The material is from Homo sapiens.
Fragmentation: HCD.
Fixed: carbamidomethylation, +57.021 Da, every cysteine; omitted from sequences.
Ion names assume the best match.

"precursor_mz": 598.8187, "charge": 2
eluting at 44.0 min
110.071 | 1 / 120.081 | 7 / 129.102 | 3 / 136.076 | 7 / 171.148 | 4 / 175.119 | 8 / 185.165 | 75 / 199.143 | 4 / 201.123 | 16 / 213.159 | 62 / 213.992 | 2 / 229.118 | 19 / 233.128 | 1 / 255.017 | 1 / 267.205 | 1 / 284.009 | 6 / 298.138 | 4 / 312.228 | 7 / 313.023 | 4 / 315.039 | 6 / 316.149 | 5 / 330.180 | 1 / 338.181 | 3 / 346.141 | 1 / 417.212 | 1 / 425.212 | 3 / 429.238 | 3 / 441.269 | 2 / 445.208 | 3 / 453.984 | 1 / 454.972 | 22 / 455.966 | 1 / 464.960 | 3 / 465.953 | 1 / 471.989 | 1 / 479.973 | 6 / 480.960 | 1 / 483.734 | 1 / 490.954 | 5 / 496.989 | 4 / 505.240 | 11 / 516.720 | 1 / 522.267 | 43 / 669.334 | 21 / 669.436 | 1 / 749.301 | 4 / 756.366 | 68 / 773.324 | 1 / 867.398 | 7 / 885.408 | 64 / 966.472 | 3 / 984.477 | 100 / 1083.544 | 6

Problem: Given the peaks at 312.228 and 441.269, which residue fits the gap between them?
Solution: Gap: 129.041 | Match: glutamate (E) | Residue mass: 129.043

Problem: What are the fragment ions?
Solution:
175.119: y1 +R
338.181: y2 +Y
425.212: y3 +S
522.267: y4 +P
669.334: y5 +F
756.366: y6 +S
885.408: y7 +E
984.477: y8 +V
1083.544: y9 +V
213.159: b2 +LV
312.228: b3 +V
441.269: b4 +E
505.240: y4-NH3
867.398: y7-H2O
966.472: y8-H2O
483.734: y8-H2O++
185.165: a2
171.148: internal VV-CO
199.143: internal VV
201.123: internal VE-CO
229.118: internal VE
298.138: internal VES-H2O
316.149: internal VES
120.081: F immonium
136.076: Y immonium

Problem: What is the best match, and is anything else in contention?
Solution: {"LVVESFPSYR": "99%"}

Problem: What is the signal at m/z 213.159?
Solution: The ion observed at m/z 213.159 is b2. It represents the first 2 residues (LV), charge 1+.

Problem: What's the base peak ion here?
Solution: m/z 984.477 = y8; the last 8 residues (VESFPSYR), charge 1+.

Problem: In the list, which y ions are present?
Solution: y1, y2, y3, y4, y5, y6, y7, y8 and y9.

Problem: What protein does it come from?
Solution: Queuosine 5'-phosphate N-glycosylase/hydrolase (QNG1, Q5T6V5), residues 184 to 193.